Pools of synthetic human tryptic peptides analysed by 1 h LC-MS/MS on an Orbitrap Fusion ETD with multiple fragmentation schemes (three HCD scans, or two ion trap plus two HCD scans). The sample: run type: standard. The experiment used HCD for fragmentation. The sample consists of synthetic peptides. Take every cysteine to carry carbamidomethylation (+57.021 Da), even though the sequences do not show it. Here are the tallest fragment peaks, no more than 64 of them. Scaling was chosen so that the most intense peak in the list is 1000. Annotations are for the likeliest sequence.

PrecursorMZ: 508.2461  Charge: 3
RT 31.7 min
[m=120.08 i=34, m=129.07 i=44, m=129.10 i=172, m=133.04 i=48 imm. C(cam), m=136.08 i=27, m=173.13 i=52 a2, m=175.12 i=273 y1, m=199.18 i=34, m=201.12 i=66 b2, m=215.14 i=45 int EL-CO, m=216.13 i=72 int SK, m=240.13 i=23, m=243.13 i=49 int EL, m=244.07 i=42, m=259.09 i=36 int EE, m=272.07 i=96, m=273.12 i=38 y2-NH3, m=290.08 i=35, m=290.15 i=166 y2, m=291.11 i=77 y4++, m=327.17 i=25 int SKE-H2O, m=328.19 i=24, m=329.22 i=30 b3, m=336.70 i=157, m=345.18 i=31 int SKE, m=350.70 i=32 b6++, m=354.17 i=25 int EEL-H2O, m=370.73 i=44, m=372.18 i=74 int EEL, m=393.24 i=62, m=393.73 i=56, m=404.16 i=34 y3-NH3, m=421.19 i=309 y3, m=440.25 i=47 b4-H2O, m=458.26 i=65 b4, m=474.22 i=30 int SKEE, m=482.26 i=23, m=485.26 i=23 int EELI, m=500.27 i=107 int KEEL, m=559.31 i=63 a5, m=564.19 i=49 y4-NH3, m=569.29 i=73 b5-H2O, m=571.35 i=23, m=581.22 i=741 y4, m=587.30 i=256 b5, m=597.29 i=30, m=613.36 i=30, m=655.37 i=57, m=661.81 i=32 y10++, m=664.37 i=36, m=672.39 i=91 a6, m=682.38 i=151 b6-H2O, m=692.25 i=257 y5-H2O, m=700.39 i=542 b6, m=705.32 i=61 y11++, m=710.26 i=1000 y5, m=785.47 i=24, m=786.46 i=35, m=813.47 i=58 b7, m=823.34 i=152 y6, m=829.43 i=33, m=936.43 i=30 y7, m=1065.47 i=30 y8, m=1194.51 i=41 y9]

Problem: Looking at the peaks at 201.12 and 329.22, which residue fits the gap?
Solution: The interval measures 128.10 and matches lysine (K), residue mass 128.09.

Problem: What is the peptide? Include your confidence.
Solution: LSKEELIECMDR
Match confidence: firm